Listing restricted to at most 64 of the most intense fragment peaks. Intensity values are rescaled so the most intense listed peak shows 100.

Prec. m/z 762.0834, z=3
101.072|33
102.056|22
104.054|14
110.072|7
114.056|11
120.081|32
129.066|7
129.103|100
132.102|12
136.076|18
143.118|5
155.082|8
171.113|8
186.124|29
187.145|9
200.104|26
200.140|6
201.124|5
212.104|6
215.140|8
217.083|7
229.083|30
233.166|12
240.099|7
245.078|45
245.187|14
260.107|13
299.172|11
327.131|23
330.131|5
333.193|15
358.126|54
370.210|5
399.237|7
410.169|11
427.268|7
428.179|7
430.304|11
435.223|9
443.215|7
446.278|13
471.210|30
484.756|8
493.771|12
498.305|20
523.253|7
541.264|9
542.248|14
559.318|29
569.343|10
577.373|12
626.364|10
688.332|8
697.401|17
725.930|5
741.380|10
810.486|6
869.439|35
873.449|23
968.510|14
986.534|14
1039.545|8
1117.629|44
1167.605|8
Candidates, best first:
1) [+42.0106]-ADEIAKAQVAQPGGDTIFGKII (prob. 0.99)
PTMs: acetylation on the N-terminus; Cleavages seen: 15 of 21; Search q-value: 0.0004; Protein's organism: Mus musculus; Measured neutral mass: 2283.228 Da; Stretches of unproven order: K6-A7, P12-I17
Ions assigned: {"Q immonium": 101.072, "E immonium": 102.056, "b_1": 114.056, "F immonium": 120.081, "y_1": 132.102, "y_3^2+": 187.145, "internal PGG": 212.104, "b_2": 229.083, "y_2": 245.187, "internal AQV": 299.172, "internal PGGD": 327.131, "a_3": 330.131, "internal FGK": 333.193, "b_3": 358.126, "internal AQVA": 370.210, "internal AKAQ": 399.237, "internal KAQV": 427.268, "internal PGGDT": 428.179, "y_4": 430.304, "b_8^2+": 435.223, "a_4": 443.215, "internal IFGK": 446.278, "b_4": 471.210, "b_9^2+": 484.756, "internal PGGDTI": 541.264, "b_5": 542.248, "y_11^2+": 559.318, "y_5": 577.373, "b_7": 741.380, "b_8": 869.439, "b_9": 968.510, "b_10": 1039.545, "y_11": 1117.629, "b_11": 1167.605}

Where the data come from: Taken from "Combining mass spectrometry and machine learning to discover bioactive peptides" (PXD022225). The specimen is from Mus musculus. Conditions of this sample: material: brain; strain: C57BL/KS; genotype: Lepr db/+; health: lean control; time: age 15 weeks. Protease digestion: not performed. Fragmentation = HCD.